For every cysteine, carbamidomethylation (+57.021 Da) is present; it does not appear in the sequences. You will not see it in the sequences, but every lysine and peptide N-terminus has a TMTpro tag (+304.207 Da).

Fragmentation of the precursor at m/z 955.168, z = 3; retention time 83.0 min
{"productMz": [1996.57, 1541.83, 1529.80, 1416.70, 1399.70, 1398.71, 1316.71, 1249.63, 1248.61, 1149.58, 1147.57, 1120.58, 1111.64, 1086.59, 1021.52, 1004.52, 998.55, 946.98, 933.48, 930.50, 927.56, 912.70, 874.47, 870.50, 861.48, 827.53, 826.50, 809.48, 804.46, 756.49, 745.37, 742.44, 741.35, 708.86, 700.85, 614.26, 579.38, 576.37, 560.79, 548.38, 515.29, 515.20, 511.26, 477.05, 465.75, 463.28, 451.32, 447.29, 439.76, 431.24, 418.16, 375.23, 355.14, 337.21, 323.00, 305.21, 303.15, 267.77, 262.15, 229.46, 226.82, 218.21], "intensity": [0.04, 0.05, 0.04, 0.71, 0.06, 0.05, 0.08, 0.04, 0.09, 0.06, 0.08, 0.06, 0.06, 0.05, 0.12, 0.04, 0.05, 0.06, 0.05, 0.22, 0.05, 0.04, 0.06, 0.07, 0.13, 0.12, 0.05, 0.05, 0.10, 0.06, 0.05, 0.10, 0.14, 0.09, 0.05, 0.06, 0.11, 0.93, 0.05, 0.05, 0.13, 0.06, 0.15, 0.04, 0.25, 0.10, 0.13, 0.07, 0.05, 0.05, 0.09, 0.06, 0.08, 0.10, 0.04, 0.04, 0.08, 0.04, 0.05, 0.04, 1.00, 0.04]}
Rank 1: SAIPMGCVLTLPATGSESNAGAVISR (99%)
Chemical formula: C115[13C]7H208N32[15N]2O40S2; Calculated monoisotopic mass: 2862.4904 Da; Share of listed intensity explained: 42%; Backbone bonds with an ion: 13 of 25; Neutral mass: 2862.482 Da; Residues the ladder does not order: S1-A2, P4-M5, L9-T10, P12-A13, G15-E17, S18-V23, S25-R26
Labelled peaks:
ion	m/z
b3	576.37
y15	1416.70
b6	861.48
b7	1021.52
b5	804.46
b2	463.28
y15++	708.86
int SESN	418.16
y13	1248.61
y12	1147.57
b10-H2O	1316.71
y3	375.23
y9	874.47
b8	1120.58
y15-H2O	1398.71
y2	262.15
a3	548.38
y16	1529.80
intact tag	305.21

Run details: Proteins were cut into peptides with trypsin. The instrument used was Orbitrap Fusion Lumos.